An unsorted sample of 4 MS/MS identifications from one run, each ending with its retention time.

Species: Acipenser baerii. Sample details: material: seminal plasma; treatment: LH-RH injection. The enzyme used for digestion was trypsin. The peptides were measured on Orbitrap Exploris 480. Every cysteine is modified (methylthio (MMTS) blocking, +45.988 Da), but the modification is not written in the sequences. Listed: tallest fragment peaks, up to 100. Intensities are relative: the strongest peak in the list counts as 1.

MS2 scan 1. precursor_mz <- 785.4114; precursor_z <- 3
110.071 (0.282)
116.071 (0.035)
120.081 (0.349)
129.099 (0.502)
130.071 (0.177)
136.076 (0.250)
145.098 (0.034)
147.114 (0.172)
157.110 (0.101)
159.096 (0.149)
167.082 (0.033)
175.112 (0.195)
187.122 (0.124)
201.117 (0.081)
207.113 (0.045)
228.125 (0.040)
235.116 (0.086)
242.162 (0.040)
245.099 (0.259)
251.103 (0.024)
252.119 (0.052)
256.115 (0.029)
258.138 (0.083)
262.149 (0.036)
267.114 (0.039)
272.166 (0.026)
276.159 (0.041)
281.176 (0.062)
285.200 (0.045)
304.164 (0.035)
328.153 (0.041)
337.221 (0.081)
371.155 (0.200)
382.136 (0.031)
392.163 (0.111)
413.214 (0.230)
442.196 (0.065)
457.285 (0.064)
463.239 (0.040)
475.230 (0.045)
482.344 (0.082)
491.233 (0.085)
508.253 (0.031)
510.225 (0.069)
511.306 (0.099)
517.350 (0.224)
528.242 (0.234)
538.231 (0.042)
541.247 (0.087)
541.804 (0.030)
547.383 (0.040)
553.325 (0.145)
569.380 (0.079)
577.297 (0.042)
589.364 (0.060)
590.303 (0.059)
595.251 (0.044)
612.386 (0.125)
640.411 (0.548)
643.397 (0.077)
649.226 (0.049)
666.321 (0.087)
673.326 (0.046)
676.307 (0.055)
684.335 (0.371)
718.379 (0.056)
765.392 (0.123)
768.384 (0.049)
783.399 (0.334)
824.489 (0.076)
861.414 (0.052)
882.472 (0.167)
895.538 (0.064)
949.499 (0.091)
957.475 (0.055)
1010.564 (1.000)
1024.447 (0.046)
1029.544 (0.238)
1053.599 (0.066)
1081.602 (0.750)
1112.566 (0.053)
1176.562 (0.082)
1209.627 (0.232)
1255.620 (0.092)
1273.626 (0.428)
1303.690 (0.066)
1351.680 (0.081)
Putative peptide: RVIISAPSADAPM(ox)FVVGVN(deam)HEK
ID confidence: fairly high
Alternatives: RVIISAPSADAP(ox)MFVVGVN(deam)HEK [very low]
The site of the modification is ambiguous.
Marked peaks, taking the likeliest candidate:
110.07: imm(H)
120.08: b2-NH3++
147.11: y1
207.11: y3++
256.12: y4-NH3++
276.16: y2
371.16: int PSAD
382.14: int N(deam)HE
392.16: int PM(ox)F
413.21: y3
442.20: int PSADA
482.34: b4
491.23: int PM(ox)FV
510.23: y4-H2O
528.24: y4
569.38: b5
590.30: int PM(ox)FVV
640.41: b6
666.32: y6-H2O
684.34: y6
765.39: y7-H2O
783.40: y7
824.49: b8
882.47: y8
895.54: b9
1010.56: b10
1029.54: y9
1081.60: b11
1176.56: y10
1209.63: y11-CH4SO
1255.62: y11-H2O
1273.63: y11
Elution time: 40.1 minutes

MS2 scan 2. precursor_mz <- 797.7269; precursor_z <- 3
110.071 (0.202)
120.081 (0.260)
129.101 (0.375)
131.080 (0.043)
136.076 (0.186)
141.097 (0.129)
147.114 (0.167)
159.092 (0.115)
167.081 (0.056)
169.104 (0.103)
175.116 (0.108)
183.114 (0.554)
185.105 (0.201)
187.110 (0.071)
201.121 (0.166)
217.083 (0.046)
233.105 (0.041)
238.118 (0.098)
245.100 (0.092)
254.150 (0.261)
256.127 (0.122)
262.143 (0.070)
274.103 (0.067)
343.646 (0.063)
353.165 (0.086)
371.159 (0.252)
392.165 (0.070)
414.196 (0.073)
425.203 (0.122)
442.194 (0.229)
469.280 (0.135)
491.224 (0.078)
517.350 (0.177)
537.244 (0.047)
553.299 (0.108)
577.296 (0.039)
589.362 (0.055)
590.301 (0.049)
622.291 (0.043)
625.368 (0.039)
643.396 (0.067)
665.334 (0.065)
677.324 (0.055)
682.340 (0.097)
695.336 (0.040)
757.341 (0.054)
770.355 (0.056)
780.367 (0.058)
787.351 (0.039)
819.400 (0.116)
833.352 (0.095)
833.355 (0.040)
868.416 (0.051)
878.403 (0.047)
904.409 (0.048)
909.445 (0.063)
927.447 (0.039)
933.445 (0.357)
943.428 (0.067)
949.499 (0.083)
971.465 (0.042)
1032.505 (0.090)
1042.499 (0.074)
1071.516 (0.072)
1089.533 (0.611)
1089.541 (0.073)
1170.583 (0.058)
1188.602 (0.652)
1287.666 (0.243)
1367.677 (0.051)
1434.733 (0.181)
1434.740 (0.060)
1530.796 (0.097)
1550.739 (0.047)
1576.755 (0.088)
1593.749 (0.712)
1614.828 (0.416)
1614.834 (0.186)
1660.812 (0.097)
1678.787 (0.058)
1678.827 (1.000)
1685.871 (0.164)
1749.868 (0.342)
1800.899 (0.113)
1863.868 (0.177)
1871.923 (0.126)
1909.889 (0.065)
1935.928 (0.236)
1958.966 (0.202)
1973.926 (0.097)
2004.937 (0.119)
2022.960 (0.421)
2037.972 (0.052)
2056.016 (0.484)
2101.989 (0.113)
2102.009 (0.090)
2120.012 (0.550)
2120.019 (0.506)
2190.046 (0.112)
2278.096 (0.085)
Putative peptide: ISAPSADAPM(ox)FVVGVNHEKYDK
ID confidence: fairly high
Alternatives: ISAPSADAP(ox)MFVVGVNHEKYDK [very low]
The site of the modification is ambiguous.
Marked peaks, taking the likeliest candidate:
110.07: imm(H)
120.08: imm(F)
129.10: y1-H2O
136.08: imm(Y)
147.11: y1
183.11: b2-H2O
201.12: b2
254.15: b3-H2O
262.14: y2
274.10: int SAD
371.16: int PSAD
392.17: int PM(ox)F
425.20: y3
442.19: int PSADA
553.30: y4
590.30: int PM(ox)FVV
682.34: y5
695.34: b8-H2O
819.40: y6
933.45: y7
1032.51: y8
1071.52: y9-H2O
1089.53: y9
1170.58: y10-H2O
1188.60: y10
1287.67: y11
1434.74: y12
1614.83: y14-CH4SO
1660.81: y14-H2O
1678.83: y14
1685.87: y15-CH4SO
1749.87: y15
1800.90: y16-CH4SO
1871.92: y17-CH4SO
1935.93: y17
1958.97: y18-CH4SO
2004.94: y18-H2O
2022.96: y18
2056.02: y19-CH4SO
2102.01: y19-H2O
2120.01: y19
2278.10: y21
Elution time: 39.7 minutes

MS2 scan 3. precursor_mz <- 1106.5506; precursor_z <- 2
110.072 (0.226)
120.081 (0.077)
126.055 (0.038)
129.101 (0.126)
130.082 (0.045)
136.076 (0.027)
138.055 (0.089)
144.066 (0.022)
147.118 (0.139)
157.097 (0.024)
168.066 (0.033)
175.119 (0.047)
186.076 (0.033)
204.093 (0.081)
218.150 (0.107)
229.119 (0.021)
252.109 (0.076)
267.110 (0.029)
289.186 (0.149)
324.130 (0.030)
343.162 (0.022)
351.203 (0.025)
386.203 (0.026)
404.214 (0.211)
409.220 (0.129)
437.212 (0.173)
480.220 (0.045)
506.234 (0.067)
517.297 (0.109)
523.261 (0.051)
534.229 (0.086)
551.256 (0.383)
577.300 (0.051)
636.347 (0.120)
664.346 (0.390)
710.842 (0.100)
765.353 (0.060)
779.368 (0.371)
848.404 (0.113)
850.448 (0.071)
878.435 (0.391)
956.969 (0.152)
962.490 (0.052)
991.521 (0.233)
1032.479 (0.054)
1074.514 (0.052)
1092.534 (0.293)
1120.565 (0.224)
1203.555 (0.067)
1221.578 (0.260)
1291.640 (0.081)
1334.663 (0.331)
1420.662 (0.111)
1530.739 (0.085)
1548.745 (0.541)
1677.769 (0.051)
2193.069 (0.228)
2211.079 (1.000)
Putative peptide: LGEHNIDVLEGNEQFIN(deam)AAK
ID confidence: high
Alternatives: none found
Marked peaks:
110.07: imm(H)
120.08: imm(F)
129.10: y1-H2O
218.15: y2
229.12: int ID
252.11: int HN
267.11: int EH
289.19: y3
324.13: int GEH
343.16: int NID
386.20: y4-H2O
404.21: y4
409.22: a4
437.21: b4
480.22: int HNID
517.30: y5
523.26: a5
534.23: b5-NH3
551.26: b5
636.35: a6
664.35: b6
710.84: b13++
779.37: b7
848.40: b15++
878.44: b8
956.97: y17++
991.52: b9
1074.51: y10-H2O
1092.53: y10
1120.57: b10
1203.56: y11-H2O
1221.58: y11
1291.64: b12
1334.66: y12
1420.66: b13
1530.74: b14-H2O
1548.75: b14
1677.77: b15-H2O
Elution time: 47.8 minutes

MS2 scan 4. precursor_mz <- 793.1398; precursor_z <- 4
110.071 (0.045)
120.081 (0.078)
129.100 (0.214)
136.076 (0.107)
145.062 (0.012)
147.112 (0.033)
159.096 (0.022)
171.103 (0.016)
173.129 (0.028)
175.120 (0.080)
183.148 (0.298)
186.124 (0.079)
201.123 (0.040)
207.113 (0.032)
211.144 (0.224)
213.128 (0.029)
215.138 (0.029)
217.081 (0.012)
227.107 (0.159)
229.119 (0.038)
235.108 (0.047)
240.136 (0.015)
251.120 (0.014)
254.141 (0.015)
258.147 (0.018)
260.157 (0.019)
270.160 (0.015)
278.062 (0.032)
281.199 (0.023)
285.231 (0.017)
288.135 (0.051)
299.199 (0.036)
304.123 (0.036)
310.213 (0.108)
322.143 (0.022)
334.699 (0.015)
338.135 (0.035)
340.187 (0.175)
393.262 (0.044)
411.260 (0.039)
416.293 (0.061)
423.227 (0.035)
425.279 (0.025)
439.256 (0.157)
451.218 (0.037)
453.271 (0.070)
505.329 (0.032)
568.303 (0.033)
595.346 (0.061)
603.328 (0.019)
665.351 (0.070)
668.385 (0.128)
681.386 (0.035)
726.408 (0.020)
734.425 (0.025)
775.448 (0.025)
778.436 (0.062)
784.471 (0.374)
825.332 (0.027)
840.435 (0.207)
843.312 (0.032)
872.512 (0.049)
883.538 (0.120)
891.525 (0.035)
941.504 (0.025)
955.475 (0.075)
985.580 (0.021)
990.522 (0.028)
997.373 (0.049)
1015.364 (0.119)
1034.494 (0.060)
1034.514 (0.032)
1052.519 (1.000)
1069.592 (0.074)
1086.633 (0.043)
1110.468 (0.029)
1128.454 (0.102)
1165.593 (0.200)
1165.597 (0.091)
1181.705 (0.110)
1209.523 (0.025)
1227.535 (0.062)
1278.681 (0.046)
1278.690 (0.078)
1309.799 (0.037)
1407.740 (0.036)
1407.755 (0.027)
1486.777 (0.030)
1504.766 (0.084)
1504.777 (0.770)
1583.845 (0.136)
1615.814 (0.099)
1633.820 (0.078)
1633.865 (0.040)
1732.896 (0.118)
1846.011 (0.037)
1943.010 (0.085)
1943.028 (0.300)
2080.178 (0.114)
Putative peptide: YASICQMN(deam)GIVPIVEPEILPDGDHDLKR
ID confidence: fairly high
Alternatives: none found
Marked peaks:
110.07: imm(H)
136.08: imm(Y)
173.13: int SI-CO
175.12: y1
183.15: int PI-CO
201.12: int SI
207.11: a2
211.14: int PI
229.12: int VE
235.11: b2
278.06: int CQ
310.21: int IVP
322.14: b3
334.70: y5++
340.19: int PEI
416.29: y3
439.26: int PIVE
453.27: int PEIL
665.35: int PIVEPE
668.39: y5
840.44: y7
843.31: b7
955.48: y8
997.37: b9-H2O
1015.36: b9
1034.49: y9-H2O
1052.52: y9
1069.59: y19-NH3++
1128.45: b10
1165.60: y10
1209.52: b11-H2O
1227.54: b11
1278.68: y11
1407.74: y12
1486.78: y13-H2O
1504.78: y13
1615.81: y14-H2O
1633.82: y14
1732.90: y15
1943.03: y17
Elution time: 82.8 minutes